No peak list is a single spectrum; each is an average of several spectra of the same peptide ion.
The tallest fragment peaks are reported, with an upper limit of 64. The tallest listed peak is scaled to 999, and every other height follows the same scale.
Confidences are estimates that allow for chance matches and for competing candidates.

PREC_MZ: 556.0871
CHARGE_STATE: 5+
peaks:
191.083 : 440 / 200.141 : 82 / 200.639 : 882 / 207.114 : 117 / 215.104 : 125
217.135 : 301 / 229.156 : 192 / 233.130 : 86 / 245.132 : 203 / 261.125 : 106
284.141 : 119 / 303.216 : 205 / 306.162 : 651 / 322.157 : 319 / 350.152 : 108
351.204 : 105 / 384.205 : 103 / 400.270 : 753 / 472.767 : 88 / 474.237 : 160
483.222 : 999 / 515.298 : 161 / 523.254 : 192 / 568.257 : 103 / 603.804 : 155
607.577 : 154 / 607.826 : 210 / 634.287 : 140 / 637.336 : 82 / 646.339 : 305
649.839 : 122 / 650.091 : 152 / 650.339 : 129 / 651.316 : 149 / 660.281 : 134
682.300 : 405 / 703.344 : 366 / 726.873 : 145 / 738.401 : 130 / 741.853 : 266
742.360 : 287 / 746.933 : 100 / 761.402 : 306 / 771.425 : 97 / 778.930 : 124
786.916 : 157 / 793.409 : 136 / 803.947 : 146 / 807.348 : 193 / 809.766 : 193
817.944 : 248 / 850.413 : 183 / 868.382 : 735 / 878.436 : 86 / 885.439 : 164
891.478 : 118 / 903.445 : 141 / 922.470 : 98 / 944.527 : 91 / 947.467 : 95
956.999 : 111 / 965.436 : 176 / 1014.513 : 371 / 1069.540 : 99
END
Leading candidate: YWDVELREIPMRPGQLFMDPKR
Confidence: fairly confident
Close rivals: none in contention
Chemical formula: C126H194N34O33S2 | Intensity explained: 24%
Matched peaks:
ion	m/z
y3^2	200.639
y3	400.270
a2	322.157
y5	646.339
y2	303.216
y20^3	809.766
y4	515.298
y13^2	786.916
y6	793.409
b2	350.152
y19^3	771.425

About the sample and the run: Organism of origin: Escherichia coli. Spectra were acquired by HCD fragmentation.